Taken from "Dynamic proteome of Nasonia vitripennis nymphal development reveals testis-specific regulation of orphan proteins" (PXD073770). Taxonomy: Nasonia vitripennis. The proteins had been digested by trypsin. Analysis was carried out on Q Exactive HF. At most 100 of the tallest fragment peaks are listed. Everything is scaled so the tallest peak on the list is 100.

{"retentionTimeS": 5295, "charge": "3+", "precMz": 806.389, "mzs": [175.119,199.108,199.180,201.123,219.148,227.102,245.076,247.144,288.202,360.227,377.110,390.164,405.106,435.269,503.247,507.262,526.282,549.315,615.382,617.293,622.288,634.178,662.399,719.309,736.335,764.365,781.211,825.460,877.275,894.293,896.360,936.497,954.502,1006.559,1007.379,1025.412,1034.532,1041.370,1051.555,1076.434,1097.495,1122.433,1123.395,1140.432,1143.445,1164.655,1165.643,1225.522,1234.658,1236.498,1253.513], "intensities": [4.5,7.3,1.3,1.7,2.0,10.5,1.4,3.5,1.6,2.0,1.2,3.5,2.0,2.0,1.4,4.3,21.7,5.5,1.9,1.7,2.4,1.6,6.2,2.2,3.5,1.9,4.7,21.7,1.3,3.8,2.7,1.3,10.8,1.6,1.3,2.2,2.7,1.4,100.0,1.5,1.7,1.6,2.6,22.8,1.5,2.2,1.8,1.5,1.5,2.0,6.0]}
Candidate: VFIM(ox)DNC(cam)EDLIPEYLNFIR
ID confidence: near certain, 99%
Could also be: none found
Theoretical neutral mass: 2416.1443 Da
Matched intensity: 90%
Bond coverage: 17 of 18
Protein match: Heat shock protein 83 (A0A7M7J988)
Stretches of unproven order: V1-F2
Explained peaks:
y1 175.119
y2 288.202
y3 435.269
y4 549.315
y5 662.399
y6 825.460
y7 954.502
y8 1051.555
y8^2 526.282
b2 247.144
b3 360.227
b4 507.262
b5 622.288
b6 736.335
b7 896.360
b8 1025.412
b9 1140.432
b10 1253.513
y7-H2O 936.497
y8-NH3 1034.532
b6-NH3 719.309
b9-CH4SO 1076.434
b9-H2O 1122.433
b9-NH3 1123.395
b10-NH3 1236.498
a2 219.148
a10 1225.522
int. PE-CO 199.108
int. PE 227.102
int. ED 245.076
int. M(ox)DN 377.110
int. PEY 390.164
int. C(cam)ED 405.106
int. IPEY 503.247
int. PEYLN 617.293
int. PEYLNF 764.365